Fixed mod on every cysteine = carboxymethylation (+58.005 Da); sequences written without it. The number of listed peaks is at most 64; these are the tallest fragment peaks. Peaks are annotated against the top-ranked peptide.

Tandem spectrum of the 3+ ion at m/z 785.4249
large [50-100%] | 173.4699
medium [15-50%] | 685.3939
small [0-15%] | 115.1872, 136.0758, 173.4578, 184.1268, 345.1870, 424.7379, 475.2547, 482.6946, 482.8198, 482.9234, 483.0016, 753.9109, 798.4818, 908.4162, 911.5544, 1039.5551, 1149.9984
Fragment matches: Y immonium (136.0758); y5 (475.2547); y7 (685.3939); y8 (798.4818); b10-H2O (908.4162); y9 (911.5544)
Peptide call: VLGGDGPDQSIYIGAIIPLGAAEK
Confidence: 0.60
Could also be: something else (0.40)
Neutral mass: 2353.253 Da

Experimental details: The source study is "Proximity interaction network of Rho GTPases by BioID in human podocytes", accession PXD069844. This one is from Homo sapiens. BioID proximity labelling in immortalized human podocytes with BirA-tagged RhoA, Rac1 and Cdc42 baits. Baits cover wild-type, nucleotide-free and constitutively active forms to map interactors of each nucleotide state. The sample: material: immortalized podocytes, streptavidin pulldown; treatment: BioID bait Rac1; genotype: wild type. The enzyme used for digestion was trypsin. Analysis was carried out on Orbitrap Fusion.